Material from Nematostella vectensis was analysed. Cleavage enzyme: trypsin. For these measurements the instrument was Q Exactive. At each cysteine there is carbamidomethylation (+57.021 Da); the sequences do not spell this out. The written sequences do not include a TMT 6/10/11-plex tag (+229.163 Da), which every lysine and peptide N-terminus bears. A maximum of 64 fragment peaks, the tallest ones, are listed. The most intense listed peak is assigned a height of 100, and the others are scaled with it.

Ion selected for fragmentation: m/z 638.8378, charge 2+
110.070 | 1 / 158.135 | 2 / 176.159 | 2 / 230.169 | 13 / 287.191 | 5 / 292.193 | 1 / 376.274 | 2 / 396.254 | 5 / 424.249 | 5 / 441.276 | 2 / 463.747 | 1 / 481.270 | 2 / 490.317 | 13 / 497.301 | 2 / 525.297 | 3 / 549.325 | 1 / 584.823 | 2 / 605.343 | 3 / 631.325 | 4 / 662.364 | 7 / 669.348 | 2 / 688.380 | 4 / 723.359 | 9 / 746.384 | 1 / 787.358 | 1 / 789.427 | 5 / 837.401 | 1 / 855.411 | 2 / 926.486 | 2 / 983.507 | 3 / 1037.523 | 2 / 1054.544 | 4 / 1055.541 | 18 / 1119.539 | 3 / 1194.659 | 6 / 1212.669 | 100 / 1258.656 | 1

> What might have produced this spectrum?
GHTM[Oxidation]DNK - 99%

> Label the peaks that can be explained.
110.070  immonium H
230.169  intact tag
287.191  b1
376.274  y1
396.254  a2
424.249  b2
490.317  y2
497.301  a3
525.297  b3
605.343  y3
688.380  y4-CH4SO
723.359  b5-CH4SO
787.358  b5
789.427  y5-CH4SO
837.401  b6-CH4SO
926.486  y6-CH4SO